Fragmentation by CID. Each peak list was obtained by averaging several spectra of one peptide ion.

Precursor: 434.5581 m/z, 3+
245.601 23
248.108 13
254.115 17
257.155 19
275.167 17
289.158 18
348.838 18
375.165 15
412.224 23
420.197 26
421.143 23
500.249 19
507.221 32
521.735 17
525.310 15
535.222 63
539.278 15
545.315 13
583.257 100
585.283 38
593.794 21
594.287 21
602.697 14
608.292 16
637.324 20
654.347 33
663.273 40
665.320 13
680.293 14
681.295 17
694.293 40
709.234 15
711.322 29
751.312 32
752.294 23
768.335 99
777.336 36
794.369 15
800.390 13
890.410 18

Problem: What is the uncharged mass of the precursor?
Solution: 1300.652 Da, calculated as (m/z − 1.00728) × 3.

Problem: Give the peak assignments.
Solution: y_2-H2O 257.155, y_2 275.167, y_3 412.224, a_5 507.221, y_4 525.310, b_5 535.222, y_10-H2O 2+ 593.794, y_10-NH3 2+ 594.287, y_5-NH3 637.324, y_5 654.347, b_7 777.336, b_8 890.410

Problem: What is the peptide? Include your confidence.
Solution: PQGDHIELHQK (confident)

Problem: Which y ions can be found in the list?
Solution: y2, y3, y4 and y5.

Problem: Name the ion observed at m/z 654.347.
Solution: m/z 654.347 is identified as y_5, representing the last 5 residues (ELHQK), charge 1+.